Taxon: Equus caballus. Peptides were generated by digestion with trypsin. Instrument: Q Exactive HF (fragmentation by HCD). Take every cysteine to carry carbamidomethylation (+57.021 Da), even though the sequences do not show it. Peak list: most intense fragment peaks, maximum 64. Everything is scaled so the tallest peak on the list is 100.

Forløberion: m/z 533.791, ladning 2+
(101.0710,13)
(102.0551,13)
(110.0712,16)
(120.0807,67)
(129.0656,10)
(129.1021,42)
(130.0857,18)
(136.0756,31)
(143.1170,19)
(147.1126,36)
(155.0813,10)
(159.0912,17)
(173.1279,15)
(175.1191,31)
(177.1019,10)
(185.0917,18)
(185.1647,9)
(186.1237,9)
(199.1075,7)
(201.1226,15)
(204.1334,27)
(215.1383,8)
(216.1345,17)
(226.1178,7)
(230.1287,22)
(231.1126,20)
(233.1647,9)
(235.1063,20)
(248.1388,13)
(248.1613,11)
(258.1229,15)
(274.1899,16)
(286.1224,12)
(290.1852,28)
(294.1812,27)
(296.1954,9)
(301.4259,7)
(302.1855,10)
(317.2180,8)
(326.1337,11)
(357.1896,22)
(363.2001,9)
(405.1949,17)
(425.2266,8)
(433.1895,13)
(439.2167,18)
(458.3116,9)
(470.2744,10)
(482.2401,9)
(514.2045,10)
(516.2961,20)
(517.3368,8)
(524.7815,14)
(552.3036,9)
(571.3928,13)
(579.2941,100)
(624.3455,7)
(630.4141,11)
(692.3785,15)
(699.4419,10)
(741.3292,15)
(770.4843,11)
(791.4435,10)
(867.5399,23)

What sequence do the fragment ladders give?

The precursor ion at m/z 533.791 carries charge 2+, so its neutral mass is 1065.567 Da.

y fragments, read from the C-terminus, starting with one water and one proton (19.018):
y1 147.1126: +128.0948 = K
y2 294.1812: +147.0686 = F
y3 425.2266: +131.0454 = M
y4 482.2401: +57.0135 = G
y5 579.2941: +97.0540 = P
y6 692.3785: +113.0844 = L/I
y7 791.4435: +99.0650 = V
Last y -> MH+ (whole peptide): 275.13 = possibly F + Q, or K + M(+15.99)

Partial sequence: [275.13 Da]VLPGMFK. Each L may be isoleucine.

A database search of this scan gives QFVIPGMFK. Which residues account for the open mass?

275.13 = QF (calculated 275.127)
Peptide mass: 1065.568 Da (calculated).

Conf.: high, 99%
Fragment matches: y1 147.1126, y2 294.1812, y3 425.2266, y4 482.2401, y5 579.2941, y6 692.3785, y7 791.4435, y1-H2O 129.1021, y1-NH3 130.0857, b2-H2O 258.1229, b3-H2O 357.1896, b4-H2O 470.2744, b6-H2O 624.3455, a1 101.0710, a2 248.1388, precursor-H2O 2+ 524.7815, int PGM 286.1224, int PGMF 433.1895, F immonium 120.0807